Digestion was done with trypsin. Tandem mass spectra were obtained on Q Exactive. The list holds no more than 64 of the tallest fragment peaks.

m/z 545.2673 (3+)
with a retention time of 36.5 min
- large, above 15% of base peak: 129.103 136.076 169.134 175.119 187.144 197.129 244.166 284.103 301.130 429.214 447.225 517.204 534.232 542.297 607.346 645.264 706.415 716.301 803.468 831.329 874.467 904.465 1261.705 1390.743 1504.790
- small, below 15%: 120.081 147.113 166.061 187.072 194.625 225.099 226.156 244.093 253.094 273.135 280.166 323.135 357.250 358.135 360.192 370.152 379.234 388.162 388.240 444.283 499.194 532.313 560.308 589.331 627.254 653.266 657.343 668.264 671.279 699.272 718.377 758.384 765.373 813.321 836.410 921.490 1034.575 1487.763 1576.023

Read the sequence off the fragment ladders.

The neutral mass of the precursor (m/z 545.2673, 3+) is 1632.780 Da.

y series, read from the C-terminus, starting from water plus a proton (19.018):
y1 147.113: +128.095 = K
y2 244.166: +97.053 = P
y3 357.250: +113.084 = L/I
y4 444.283: +87.033 = S
y5 607.346: +163.063 = Y
y6 706.415: +99.069 = V
y7 803.468: +97.053 = P
The last y ion falls 830.32 short of MH+, which corresponds to a stretch of undetermined residues

For the b series, read from the N-terminus and start from a proton (1.007):
b2 301.130: +300.123 = possibly H + Y, or N + W (order not shown)
b3 388.162: +87.032 = S
b4 517.204: +129.042 = E
b5 645.264: +128.060 = Q
b6 716.301: +71.037 = A
b7 831.329: +115.028 = D

The steps fix (300.123 Da)SEQADPVYSLPK, where a mass stands for residues that they leave open. L is written for L/I.

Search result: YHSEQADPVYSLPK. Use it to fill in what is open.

YH weighs 300.122, for the gap of 300.123.
Peptide mass: 1632.778 Da (calculated).

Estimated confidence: very strong, 99%
Peaks accounted for: [(129.103, "y1-H2O"), (136.076, "imm(Y)"), (147.113, "y1"), (169.134, "int PV-CO"), (187.072, "int AD"), (197.129, "int PV"), (225.099, "int HS"), (226.156, "y2-H2O"), (244.166, "y2"), (273.135, "a2"), (301.130, "b2"), (323.135, "b5^2+"), (357.250, "y3"), (360.192, "int PVY"), (370.152, "b3-H2O"), (388.162, "b3"), (444.283, "y4"), (447.225, "int PVYS"), (499.194, "b4-H2O"), (517.204, "b4"), (560.308, "int PVYSL"), (589.331, "y5-H2O"), (607.346, "y5"), (627.254, "b5-H2O"), (645.264, "b5"), (699.272, "b6-NH3"), (706.415, "y6"), (716.301, "b6"), (803.468, "y7"), (813.321, "b7-H2O"), (831.329, "b7")]
Likely interfering peptide: KNENLIFVATDGRR, charge 3, m/z 544.97; its peaks: y1 175.119, y3 388.240, y8 921.490, y9 1034.575, y11 1261.705, y12 1390.743, y13 1504.790